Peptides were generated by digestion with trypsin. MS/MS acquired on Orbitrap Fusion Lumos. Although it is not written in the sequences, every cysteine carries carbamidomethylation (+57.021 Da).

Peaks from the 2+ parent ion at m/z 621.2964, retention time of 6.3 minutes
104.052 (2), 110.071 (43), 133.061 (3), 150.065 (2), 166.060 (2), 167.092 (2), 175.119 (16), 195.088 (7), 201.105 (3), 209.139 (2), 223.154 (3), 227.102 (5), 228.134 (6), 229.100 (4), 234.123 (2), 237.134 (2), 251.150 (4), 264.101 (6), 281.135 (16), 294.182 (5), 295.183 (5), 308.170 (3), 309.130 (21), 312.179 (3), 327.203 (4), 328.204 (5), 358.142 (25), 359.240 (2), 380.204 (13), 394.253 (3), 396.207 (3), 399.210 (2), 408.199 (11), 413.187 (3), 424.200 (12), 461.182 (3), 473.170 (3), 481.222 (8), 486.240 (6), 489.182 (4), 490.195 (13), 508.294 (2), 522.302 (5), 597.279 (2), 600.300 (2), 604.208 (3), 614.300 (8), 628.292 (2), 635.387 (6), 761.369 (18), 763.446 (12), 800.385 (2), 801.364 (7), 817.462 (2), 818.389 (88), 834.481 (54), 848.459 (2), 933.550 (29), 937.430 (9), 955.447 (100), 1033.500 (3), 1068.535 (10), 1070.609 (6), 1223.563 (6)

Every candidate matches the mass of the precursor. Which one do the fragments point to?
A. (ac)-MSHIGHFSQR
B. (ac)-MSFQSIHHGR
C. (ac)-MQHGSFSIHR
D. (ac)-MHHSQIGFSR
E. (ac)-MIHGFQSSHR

(ac)-MIHGFQSSHR, candidate E. Matching b and y ions: 2 for A, 2 for B, 3 for C, 2 for D and 12 for E.

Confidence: secure
What each peak is: {"175.119": "y1", "312.179": "y2", "399.210": "y3", "486.240": "y4", "614.300": "y5", "761.369": "y6", "818.389": "y7", "955.447": "y8", "1068.535": "y9", "424.200": "b3", "481.222": "b4", "628.292": "b5", "597.279": "y5-NH3", "800.385": "y7-H2O", "801.364": "y7-NH3", "937.430": "y8-H2O", "413.187": "b7-H2O++", "396.207": "a3", "600.300": "a5", "167.092": "int HG-CO", "195.088": "int HG", "223.154": "int IH-CO", "251.150": "int IH", "308.170": "int IHG", "104.052": "Imm-M", "110.071": "Imm-H"}